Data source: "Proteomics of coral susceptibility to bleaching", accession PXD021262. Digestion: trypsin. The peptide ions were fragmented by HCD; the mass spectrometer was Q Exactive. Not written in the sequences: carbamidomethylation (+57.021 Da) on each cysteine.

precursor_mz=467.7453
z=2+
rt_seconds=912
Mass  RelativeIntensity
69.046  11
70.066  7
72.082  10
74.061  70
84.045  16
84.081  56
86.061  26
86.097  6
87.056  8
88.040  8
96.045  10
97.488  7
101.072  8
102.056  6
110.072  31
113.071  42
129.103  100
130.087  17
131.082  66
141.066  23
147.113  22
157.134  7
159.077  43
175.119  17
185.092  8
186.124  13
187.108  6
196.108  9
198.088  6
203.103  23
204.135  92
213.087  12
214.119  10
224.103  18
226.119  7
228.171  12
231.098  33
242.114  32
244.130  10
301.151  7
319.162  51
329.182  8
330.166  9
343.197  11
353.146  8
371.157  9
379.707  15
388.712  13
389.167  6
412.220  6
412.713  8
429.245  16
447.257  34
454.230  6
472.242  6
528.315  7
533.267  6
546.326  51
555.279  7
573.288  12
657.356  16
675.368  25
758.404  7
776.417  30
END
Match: GTTEVKDGK
Confidence in the match: near certain
Could also be: none
Mods: none; Formula: C38H67N11O16; Bond coverage: 7 of 8; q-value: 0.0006; Neutral mass: 933.476 Da; Order not fixed by the main ion series: G1-T2
What each peak is:
| m/z | ion |
|---|---|
| 72.08 | immonium V |
| 74.06 | immonium T |
| 84.05 | immonium E-H2O |
| 84.08 | immonium K-NH3 |
| 88.04 | immonium D |
| 102.06 | immonium E |
| 129.10 | y1-H2O |
| 130.09 | y1-NH3 |
| 131.08 | a2 |
| 141.07 | b2-H2O |
| 147.11 | y1 |
| 159.08 | b2 |
| 185.09 | internal TT-H2O |
| 186.12 | y2-H2O |
| 187.11 | y2-NH3 |
| 203.10 | internal TT |
| 204.14 | y2 |
| 213.09 | internal TE-H2O |
| 228.17 | internal VK |
| 231.10 | internal TE |
| 242.11 | b3-H2O |
| 244.13 | internal KD |
| 301.15 | y3-H2O |
| 319.16 | y3 |
| 329.18 | y6-H2O 2+ |
| 330.17 | internal TEV |
| 343.20 | internal VKD |
| 371.16 | b4-H2O |
| 379.71 | y7-H2O 2+ |
| 388.71 | y7 2+ |
| 389.17 | b4 |
| 429.25 | y4-H2O |
| 447.26 | y4 |
| 472.24 | internal EVKD |
| 528.32 | y5-H2O |
| 546.33 | y5 |
| 657.36 | y6-H2O |
| 675.37 | y6 |
| 758.40 | y7-H2O |
| 776.42 | y7 |